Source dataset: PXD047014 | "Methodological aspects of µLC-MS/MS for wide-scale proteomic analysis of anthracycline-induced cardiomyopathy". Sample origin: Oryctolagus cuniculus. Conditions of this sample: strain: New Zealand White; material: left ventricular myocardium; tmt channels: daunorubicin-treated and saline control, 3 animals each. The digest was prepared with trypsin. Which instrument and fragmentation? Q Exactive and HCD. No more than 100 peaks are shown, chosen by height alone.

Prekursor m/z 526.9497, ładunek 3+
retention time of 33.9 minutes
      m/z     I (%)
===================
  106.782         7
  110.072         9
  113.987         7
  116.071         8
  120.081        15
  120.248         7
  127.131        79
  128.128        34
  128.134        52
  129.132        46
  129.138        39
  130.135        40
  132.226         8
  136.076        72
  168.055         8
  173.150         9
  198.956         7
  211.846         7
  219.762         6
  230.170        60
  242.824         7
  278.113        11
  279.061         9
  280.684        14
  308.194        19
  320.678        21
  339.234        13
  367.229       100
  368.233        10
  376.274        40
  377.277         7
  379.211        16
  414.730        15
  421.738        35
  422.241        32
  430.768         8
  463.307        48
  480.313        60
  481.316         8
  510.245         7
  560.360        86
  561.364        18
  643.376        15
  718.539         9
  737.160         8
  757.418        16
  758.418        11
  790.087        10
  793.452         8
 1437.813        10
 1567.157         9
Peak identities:
  376.274 y1
  463.307 y2
  560.360 y3
  280.684 y3²⁺
  367.229 b1
  480.313 b2
  643.376 b3
  757.418 b4
  379.211 b4²⁺
  510.245 b6²⁺
  339.234 a1
  278.113 internal YN
  110.072 immonium H
  136.076 immonium Y
  230.170 intact tag
  127.131 reporter ion
  128.128 reporter ion
  128.134 reporter ion
  129.132 reporter ion
  129.138 reporter ion
  130.135 reporter ion
  368.233 b1 isotope
  377.277 y1 isotope
  481.316 b2 isotope
  561.364 y3 isotope
  758.418 b4 isotope
Best match: [+229.1629]-HIYNM[+15.9949]DPSK[+229.1629]
Conf.: very high, 99%
Also possible: n/a
Modified residues: a TMT 6/10/11-plex tag on the N-terminus, oxidation on M5 and a TMT 6/10/11-plex tag on K9; Precursor error: -0.3 ppm; Matched intensity: 76%; Cleavages seen: 7 of 8; Protein match: Laminin subunit alpha-4 (LAMA4, G1SXN3); Location: 932-940; Observed mass: 1577.827 Da